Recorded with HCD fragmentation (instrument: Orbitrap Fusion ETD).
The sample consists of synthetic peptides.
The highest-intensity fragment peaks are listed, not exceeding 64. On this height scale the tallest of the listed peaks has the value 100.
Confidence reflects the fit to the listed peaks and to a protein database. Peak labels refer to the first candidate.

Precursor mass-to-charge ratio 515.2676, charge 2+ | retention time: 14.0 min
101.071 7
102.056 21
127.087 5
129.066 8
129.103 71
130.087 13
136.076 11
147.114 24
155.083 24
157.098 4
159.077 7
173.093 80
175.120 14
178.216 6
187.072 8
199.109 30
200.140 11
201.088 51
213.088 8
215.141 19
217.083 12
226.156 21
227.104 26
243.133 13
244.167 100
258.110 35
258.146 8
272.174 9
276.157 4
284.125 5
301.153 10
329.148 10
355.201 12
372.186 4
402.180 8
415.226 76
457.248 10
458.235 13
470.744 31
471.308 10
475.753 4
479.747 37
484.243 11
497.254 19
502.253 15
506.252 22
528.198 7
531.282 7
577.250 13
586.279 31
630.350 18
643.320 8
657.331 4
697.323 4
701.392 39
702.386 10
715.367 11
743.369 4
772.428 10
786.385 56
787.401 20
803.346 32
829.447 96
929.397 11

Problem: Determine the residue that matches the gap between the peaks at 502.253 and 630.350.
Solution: With a residue mass of 128.095, lysine (K) matches the gap of 128.097.

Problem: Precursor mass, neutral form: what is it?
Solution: Taking the proton mass 1.00728 off the m/z and then multiplying by 2 gives 1028.521 Da.

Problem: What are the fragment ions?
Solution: 147.114 -> y1; 244.167 -> y2; 502.253 -> y4; 630.350 -> y5; 701.392 -> y6; 772.428 -> y7; 829.447 -> y8; 415.226 -> y8++; 479.747 -> y9++; 201.088 -> b2; 258.110 -> b3; 329.148 -> b4; 657.331 -> b7; 129.103 -> y1-H2O; 130.087 -> y1-NH3; 226.156 -> y2-H2O; 355.201 -> y3-H2O; 484.243 -> y4-H2O; 470.744 -> y9-H2O++; 173.093 -> a2; 301.153 -> a4; 101.071 -> int(GA-CO); 129.066 -> int(GA); 159.077 -> int(EG-CO); 187.072 -> int(EG); 199.109 -> int(EP-CO); 200.140 -> int(AK); 227.104 -> int(EP); 258.146 -> int(KE); 458.235 -> int(AKEE); 102.056 -> Imm-E; 702.386 -> y6 13C

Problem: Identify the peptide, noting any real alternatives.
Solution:
1) AEGAAKEEPK | very high

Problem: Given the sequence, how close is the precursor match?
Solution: Compared with the calculated m/z (515.2642), the error amounts to +6.6 ppm.

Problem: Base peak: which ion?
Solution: The peak at m/z 244.167 comes from y2, that is, the last 2 residues (PK), charge 1+.